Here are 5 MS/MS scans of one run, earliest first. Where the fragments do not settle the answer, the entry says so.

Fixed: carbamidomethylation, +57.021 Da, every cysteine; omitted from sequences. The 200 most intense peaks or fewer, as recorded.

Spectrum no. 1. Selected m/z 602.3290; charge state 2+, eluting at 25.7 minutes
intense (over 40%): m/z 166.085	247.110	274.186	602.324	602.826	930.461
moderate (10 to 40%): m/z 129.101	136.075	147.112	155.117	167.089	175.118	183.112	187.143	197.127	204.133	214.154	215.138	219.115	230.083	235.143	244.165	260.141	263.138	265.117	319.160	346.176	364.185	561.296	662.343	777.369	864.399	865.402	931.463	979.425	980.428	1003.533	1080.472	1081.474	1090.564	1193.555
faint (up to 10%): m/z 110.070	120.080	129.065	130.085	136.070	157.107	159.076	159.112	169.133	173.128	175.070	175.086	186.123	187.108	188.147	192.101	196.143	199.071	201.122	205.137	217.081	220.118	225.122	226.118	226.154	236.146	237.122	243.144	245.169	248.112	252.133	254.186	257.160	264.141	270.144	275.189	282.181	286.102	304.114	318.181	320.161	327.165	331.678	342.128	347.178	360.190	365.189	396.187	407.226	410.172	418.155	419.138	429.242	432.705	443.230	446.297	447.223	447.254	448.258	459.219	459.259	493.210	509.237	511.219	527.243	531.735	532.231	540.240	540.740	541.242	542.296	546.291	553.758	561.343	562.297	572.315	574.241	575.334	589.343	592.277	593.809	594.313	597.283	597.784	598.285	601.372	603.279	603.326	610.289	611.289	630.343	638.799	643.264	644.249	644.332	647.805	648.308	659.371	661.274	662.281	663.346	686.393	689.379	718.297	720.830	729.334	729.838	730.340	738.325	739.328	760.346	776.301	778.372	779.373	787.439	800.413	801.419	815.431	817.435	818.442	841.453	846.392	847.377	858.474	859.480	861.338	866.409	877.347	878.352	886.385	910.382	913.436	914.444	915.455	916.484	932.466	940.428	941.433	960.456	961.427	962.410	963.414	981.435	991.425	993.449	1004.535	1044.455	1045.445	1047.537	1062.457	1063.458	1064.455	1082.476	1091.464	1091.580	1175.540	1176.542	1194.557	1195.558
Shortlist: {"ISSVQNESVLK": 0.80, "another sequence or form": 0.20}
Assigned peaks:
129.101 y1-H2O
130.085 y1-NH3
147.112 y1
173.128 a2
183.112 b2-H2O
201.122 b2
270.144 b3-H2O
446.297 y4
575.334 y5
593.809 precursor-NH3++
594.313 precursor-NH3++ 13C
602.324 precursor++
602.826 precursor++ 13C
603.326 precursor++ 13C2
689.379 y6
800.413 y7-NH3
801.419 y7-NH3 13C
817.435 y7
818.442 y7 13C
1003.533 y9
1004.535 y9 13C
1090.564 y10
Probable second peptide in the scan: VM[Oxidation]VYTLTDSDTNKDGK, charge 3, m/z 601.62; its peaks: y2 204.133, b2 247.110, y3 319.160, b3 346.176, y4 447.254, b4 509.237, y5 561.296, b5 610.289, y6 662.343, y7 777.369, y8 864.399, y9 979.425, y10 1080.472, y11 1193.555

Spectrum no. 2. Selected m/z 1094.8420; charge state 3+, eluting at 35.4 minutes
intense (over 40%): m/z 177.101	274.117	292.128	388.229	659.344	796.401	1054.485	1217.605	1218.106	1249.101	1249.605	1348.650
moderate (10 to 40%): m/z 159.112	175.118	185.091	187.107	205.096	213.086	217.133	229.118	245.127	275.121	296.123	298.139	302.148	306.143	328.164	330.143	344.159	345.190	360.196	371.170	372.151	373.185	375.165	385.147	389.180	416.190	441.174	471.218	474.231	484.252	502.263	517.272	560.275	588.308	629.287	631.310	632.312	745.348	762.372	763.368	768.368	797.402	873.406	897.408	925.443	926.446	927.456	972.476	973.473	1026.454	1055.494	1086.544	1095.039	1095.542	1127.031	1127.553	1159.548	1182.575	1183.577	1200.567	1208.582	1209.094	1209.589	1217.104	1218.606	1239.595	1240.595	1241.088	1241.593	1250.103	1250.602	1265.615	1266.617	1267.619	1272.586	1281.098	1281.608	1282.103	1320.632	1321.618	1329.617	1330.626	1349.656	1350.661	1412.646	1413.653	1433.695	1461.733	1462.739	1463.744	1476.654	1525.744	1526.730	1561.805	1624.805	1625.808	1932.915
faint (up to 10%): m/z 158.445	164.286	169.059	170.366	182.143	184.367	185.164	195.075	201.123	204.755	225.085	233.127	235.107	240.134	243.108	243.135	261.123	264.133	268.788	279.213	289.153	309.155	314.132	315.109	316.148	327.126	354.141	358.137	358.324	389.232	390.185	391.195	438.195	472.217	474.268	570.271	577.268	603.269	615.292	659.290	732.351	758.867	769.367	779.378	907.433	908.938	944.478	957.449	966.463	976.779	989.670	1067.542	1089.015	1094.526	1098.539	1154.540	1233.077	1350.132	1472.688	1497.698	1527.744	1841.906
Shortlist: unassigned

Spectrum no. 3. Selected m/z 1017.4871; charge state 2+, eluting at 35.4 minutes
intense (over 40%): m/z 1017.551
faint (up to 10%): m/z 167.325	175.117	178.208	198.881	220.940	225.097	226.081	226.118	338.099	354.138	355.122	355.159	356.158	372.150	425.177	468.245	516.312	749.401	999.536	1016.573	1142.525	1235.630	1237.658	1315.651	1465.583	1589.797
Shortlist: unidentified

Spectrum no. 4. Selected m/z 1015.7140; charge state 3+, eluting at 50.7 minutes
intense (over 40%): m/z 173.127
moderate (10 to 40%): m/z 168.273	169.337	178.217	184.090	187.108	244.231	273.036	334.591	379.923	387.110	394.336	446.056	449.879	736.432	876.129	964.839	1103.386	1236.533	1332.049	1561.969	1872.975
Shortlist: unidentified

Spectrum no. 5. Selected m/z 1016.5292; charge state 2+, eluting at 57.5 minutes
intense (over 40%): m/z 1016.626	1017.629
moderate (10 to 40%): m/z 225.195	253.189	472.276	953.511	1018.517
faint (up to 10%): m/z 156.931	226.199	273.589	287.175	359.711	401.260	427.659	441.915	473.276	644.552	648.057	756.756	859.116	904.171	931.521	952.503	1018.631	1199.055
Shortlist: unassigned

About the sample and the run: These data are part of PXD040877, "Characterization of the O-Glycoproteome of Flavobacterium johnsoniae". Source species: Flavobacterium johnsoniae UW101. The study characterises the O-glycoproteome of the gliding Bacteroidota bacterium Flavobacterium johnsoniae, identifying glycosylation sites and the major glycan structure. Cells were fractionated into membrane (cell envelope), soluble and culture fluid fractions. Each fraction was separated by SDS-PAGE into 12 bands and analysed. Experimental condition: strain: UW101; material: soluble fraction; extract: SDS-PAGE gel bands, trypsin digest. Cleavage enzyme: trypsin. These spectra were measured on Orbitrap Fusion Lumos.